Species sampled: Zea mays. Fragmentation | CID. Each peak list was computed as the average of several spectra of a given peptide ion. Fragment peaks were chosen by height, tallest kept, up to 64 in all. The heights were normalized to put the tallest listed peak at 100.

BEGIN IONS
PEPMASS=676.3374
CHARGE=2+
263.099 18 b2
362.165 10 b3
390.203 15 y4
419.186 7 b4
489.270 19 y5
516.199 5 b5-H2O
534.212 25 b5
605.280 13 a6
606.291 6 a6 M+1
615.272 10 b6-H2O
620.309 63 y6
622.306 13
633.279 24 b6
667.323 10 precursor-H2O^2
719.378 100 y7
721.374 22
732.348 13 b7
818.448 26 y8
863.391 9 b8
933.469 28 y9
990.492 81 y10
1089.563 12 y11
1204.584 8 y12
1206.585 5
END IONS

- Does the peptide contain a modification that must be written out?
  Yes, this peptide has deamidation on N5.

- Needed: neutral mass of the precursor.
  1350.660 Da, the result of (m/z minus 1.00728) times 2.

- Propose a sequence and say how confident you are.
  FDVGN[Deamidated]VVMVTGGR [near certain, 99%]

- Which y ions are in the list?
  y4, y5, y6, y7, y8, y9, y10, y11 and y12.